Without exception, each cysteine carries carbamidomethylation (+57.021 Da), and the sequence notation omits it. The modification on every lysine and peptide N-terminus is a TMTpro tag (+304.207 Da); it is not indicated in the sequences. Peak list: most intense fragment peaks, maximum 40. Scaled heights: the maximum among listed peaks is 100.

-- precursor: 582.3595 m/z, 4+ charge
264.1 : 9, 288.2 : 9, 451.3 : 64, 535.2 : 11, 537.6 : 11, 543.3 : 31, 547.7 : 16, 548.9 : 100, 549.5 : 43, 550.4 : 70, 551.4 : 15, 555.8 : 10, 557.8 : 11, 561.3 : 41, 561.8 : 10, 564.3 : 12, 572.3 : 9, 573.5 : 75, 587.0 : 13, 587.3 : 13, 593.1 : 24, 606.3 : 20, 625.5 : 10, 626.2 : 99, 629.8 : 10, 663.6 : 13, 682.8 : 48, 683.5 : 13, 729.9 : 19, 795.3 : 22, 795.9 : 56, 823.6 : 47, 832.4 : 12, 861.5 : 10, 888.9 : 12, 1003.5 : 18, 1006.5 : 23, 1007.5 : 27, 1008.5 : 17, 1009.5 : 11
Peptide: KPDGSLGTPTTLVK
Assignment confidence: 99%
Mods: only the fixed ones; Calculated monoisotopic mass: 2325.4089 Da; Mass error: -0.0 ppm; Bonds covered: 7 of 13; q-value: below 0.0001; Protein match: glycerophosphodiester phosphodiesterase (KY5_1352c, A0A291Q3N0); Taxon: Streptomyces formicae; Residues whose order the peaks leave open: P2-G4, S5-L6, G7-T8, P9-T11
Explained peaks: 550.4 y2; 451.3 y1; 795.9 y13²⁺; 682.8 b8²⁺; 823.6 b11-H2O²⁺; 561.3 y8²⁺; 1006.5 b4; 551.4 y2 isotope; 663.6 y3; 888.9 b12²⁺; 832.4 b11²⁺

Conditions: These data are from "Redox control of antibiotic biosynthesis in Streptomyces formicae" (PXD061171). The sample was taken from Streptomyces formicae. Experimental condition: material: whole-cell biomass; medium: SFM agar; time: 5 days growth. The protease here was trypsin. Mass spectrometer Orbitrap Eclipse, fragmentation CID. Low-resolution MS/MS; allow 0.5 m/z on fragment masses.